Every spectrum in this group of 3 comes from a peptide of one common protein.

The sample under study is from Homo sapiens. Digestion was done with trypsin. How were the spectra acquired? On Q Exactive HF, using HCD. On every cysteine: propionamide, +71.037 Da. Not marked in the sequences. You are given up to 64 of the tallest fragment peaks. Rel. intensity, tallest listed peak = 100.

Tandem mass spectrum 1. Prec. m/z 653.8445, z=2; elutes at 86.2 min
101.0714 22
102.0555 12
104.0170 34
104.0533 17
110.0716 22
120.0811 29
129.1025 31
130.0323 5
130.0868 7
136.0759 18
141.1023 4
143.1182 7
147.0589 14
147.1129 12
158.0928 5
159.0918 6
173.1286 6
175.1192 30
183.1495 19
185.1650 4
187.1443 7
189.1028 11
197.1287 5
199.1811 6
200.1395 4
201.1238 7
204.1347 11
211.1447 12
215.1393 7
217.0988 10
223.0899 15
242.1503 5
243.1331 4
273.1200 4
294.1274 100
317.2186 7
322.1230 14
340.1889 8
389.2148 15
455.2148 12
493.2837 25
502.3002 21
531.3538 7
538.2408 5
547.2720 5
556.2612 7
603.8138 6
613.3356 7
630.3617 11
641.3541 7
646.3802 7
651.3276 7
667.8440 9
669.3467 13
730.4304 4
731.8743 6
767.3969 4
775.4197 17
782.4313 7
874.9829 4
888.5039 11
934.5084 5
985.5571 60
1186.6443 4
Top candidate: CFPLEDTLLGK [confident, 99%]
Peak identities: {"imm E": 102.0555, "imm F": 120.0811, "y1-H2O": 129.1025, "y1-NH3": 130.0868, "a1": 147.0589, "y1": 147.1129, "y2": 204.1347, "a2": 294.1274, "y3": 317.2186, "b2": 322.1230, "int(PLE)": 340.1889, "int(PLED)": 455.2148, "y9^2": 493.2837, "y5": 531.3538, "int(PLEDT)": 556.2612, "y6": 646.3802, "int(PLEDTL)": 669.3467, "y7": 775.4197, "y8": 888.5039, "y9": 985.5571}

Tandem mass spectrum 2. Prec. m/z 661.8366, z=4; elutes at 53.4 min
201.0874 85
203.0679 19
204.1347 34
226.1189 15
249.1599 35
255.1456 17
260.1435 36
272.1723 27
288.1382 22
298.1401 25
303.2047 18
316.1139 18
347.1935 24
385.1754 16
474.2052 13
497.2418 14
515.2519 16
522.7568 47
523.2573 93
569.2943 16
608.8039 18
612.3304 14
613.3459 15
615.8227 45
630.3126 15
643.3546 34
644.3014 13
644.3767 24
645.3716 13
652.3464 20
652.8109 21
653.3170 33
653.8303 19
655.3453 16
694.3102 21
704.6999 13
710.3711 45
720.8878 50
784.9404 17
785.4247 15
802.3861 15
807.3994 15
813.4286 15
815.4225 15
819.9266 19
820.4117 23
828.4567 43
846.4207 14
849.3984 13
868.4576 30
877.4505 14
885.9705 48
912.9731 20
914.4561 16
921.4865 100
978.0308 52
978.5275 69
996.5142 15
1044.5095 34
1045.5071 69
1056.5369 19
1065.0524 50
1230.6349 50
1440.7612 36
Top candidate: AEDSICLADSKPLPHQNVTNHVGK [confident, 99%]
Peak identities: {"b2": 201.0874, "int(DS)": 203.0679, "y2": 204.1347, "int(IC-CO)": 260.1435, "int(IC)": 288.1382, "y3": 303.2047, "b3": 316.1139, "int(CLAD)": 474.2052, "y11^2": 615.8227, "y18^3": 652.3464, "y6": 655.3453, "y19^3": 710.3711, "y13^2": 720.8878, "y14^2": 784.9404, "y22^3": 815.4225, "y15-NH3^2": 819.9266, "y15^2": 828.4567, "y8": 868.4576, "y16-NH3^2": 877.4505, "y16^2": 885.9705, "y17-NH3^2": 912.9731, "y17^2": 921.4865, "y18^2": 978.0308, "y9-H2O": 978.5275, "y9": 996.5142, "y19-NH3^2": 1056.5369, "y19^2": 1065.0524, "y11": 1230.6349, "y13": 1440.7612}

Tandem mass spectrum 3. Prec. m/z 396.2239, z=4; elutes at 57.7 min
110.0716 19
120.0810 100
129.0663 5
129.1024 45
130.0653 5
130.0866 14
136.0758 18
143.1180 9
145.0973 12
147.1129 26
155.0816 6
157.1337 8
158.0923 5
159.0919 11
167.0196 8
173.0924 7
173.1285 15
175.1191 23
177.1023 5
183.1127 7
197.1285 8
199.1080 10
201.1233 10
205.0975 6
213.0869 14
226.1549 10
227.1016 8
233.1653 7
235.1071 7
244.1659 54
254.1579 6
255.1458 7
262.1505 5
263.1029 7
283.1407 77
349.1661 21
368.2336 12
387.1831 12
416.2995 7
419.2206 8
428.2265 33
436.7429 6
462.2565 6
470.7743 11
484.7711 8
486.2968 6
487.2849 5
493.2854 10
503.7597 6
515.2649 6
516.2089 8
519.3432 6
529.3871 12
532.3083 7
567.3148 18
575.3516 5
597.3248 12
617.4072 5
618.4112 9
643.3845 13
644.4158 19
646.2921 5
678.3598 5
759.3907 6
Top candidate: RPNFKPDIQEIPK [confident, 99%]
Peak identities: {"imm F": 120.0810, "y1-H2O": 129.1024, "y1-NH3": 130.0866, "y1": 147.1129, "y2-H2O": 226.1549, "y2": 244.1659, "b2": 254.1579, "b7-H2O^2": 419.2206, "b7^2": 428.2265, "b8^2": 484.7711, "y4": 486.2968, "b4": 515.2649, "y5-NH3": 597.3248}

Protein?
Wings apart-like protein homolog (WAPL, Q7Z5K2).

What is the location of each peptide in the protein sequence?
RPNFKPDIQEIPK (48-60), CFPLEDTLLGK (133-143), AEDSICLADSKPLPHQNVTNHVGK (901-924).

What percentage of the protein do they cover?
Covered: 48 of 1190 residues = 4%.